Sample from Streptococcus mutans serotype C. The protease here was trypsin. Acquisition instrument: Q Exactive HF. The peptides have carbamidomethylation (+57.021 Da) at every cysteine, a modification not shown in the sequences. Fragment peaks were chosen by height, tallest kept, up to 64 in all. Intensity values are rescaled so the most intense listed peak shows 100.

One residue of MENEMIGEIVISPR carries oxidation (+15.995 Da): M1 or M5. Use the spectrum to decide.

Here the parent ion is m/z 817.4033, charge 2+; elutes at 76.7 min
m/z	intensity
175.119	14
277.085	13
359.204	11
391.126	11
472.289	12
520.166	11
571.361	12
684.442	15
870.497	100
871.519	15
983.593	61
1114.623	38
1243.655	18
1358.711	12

Take b2+ at 277.085, y10+ at 1114.623 and y11+ at 1243.655: this evidence fits M1 and not M5. The site turns out to be M1: M(ox)ENEMIGEIVISPR.

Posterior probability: 0.99
Ion assignments: 870.497 y8+; 983.593 y9+; 1114.623 y10+; 1243.655 y11+; 684.442 y6+; 175.119 y1+; 277.085 b2+; 472.289 y4+; 571.361 y5+; 359.204 y3+; 391.126 b3+; 520.166 b4+